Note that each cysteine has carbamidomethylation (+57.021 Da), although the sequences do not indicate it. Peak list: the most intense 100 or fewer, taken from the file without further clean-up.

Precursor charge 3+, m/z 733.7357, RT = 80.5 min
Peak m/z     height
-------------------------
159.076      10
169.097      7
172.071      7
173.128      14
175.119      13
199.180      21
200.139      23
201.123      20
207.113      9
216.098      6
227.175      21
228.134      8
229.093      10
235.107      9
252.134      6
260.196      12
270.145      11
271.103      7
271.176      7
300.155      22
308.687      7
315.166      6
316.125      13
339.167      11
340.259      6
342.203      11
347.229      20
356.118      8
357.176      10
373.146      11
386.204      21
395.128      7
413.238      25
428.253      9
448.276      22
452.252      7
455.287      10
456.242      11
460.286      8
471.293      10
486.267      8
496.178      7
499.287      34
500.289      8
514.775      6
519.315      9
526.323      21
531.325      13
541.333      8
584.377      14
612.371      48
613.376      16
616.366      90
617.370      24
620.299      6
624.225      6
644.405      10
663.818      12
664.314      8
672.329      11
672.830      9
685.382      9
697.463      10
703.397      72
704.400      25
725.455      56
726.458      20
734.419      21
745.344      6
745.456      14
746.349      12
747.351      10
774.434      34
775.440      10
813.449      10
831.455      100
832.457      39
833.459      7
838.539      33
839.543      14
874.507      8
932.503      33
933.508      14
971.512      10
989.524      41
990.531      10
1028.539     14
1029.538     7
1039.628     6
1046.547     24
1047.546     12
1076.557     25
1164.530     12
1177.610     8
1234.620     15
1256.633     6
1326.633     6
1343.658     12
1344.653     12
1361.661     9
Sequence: AKADIILISGGNGGTGASPATSIK (confidence 99%)
Elemental formula: C94H163N27O33; Monoisotopic mass: 2198.1907 Da; Explained intensity: 78%; Bond coverage: 18 of 23; Neutral mass: 2198.185 Da; Residues whose order the peaks leave open: A1-K2, S9-N12, I23-K24
Annotation: 831.455 y9, 616.366 y6, 703.397 y7, 725.455 b7, 612.371 b6, 989.524 y11, 832.457 y9 13C, 774.434 y8, 499.287 b5, 838.539 b8, 932.503 y10, 413.238 internal ADII, 704.400 y7 13C, 617.370 y6 13C, 1046.547 y12, 200.139 b2, 300.155 internal ADI, 448.276 y4, 386.204 b4, 199.180 internal II-CO, 227.175 internal II, 201.123 internal IS, 726.458 b7 13C, 347.229 y3, 613.376 b6 13C, 839.543 b8 13C, 584.377 a6, 933.508 y10 13C, 1028.539 y12-H2O, 173.128 internal IS-CO, 316.125 internal SGGN, 1344.653 y16-H2O 13C, 1047.546 y12 13C, 1343.658 y16-H2O, 260.196 y2, 342.203 internal DII, 270.145 internal PAT, 672.329 y16-H2O++, 813.449 y9-H2O, 159.076 internal GT, 697.463 a7, 971.512 y11-H2O, 471.293 a5, 990.531 y11 13C, 229.093 internal GGN, 775.440 y8 13C, 455.287 internal DIIL, 357.176 internal SPAT, 1361.661 y16, 428.253 internal KADI, 672.830 y16-H2O++ 13C, 685.382 y7-H2O, 519.315 y5, 500.289 b5 13C, 308.687 y6++, 172.071 internal GN, 271.176 b3, 169.097 internal PA, 833.459 y9 13C2, 1029.538 y12-H2O 13C, 514.775 y12-H2O++, 252.134 internal PAT-H2O, 340.259 internal IIL, 315.166 internal KAD, 216.098 internal GGT

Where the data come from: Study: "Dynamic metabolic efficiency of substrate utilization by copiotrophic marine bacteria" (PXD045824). The study's record names Alteromonas macleodii and Ruegeria pomeroyi DSS-3. Sample conditions: strain: DSS-3; material: cells; medium: acetate. Digestion protease: trypsin. Which instrument? Orbitrap Fusion.